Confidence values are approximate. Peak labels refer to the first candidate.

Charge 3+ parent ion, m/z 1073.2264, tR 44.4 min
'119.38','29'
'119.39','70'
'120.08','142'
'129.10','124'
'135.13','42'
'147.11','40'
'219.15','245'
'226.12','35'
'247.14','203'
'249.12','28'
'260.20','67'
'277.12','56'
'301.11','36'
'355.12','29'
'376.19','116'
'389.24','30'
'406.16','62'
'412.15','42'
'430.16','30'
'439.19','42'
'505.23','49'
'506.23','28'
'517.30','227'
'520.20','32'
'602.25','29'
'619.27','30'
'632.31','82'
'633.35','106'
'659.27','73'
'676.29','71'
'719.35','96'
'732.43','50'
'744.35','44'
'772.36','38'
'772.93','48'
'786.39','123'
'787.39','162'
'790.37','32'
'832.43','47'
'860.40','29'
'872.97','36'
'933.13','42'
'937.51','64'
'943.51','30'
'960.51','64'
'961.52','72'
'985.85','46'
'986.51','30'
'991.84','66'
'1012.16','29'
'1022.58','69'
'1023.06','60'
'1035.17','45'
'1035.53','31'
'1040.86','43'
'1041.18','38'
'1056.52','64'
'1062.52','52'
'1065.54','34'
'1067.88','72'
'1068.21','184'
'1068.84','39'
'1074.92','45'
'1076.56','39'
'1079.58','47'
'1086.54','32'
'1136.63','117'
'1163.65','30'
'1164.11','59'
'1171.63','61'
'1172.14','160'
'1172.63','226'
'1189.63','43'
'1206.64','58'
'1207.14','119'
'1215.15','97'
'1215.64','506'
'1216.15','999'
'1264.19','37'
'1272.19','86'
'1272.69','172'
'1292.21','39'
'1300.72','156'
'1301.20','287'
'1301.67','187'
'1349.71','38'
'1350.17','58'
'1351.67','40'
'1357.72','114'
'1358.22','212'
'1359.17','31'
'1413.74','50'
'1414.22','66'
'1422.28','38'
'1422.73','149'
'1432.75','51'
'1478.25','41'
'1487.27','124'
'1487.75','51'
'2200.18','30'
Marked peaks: 120.08 (Imm-F), 129.10 (y1-H2O+), 147.11 (y1+), 219.15 (a2+), 247.14 (b2+), 260.20 (y2+), 301.11 (int. ENG), 376.19 (b3+), 389.24 (y3+), 406.16 (int. FEE), 430.16 (int. EENG), 505.23 (b4+), 517.30 (y5+), 520.20 (int. FEEN), 602.25 (b5-NH3+), 619.27 (b5+), 632.31 (y6+), 659.27 (b6-NH3+), 676.29 (b6+), 719.35 (y7+), 772.36 (b7-NH3+), 832.43 (y8+), 943.51 (y9-NH3+), 1171.63 (y22++), 1206.64 (y23-NH3++), 1207.14 (y23-NH3++ M+1), 1215.15 (y23++), 1413.74 (y13-NH3+)
Possible sequences: {"VFEENGISANNGLESLLNKLDKISN[Deamidated]GAEIK": "90%"}
Elemental formula: C139H229N37O50 | Mass error: +1.9 ppm | Intensity explained: 26% | Cleavages seen: 14 of 29 | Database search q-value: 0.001 | Protein: Isocitrate dehydrogenase [NADP] (Celly_0015, F0RFA8) | Observed mass: 3216.657 Da

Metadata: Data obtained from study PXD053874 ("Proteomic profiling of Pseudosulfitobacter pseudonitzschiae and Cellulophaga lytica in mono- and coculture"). The study covers Cellulophaga lytica and Pseudosulfitobacter pseudonitzschiae. Cells harvested from RMAR agar plates, lysed in SDS/DTT buffer by sonication, digested using protein aggregation capture on microparticles; nano-LC (nLC1000) Orbitrap Exploris 480 data-dependent MS/MS, label-free quantification with MaxQuant. Recorded for this sample: material: cells from agar colonies; medium: RMAR agar (1.2% agar). The digestion used trypsin. Note that the data were acquired on Orbitrap Exploris 480 with HCD fragmentation.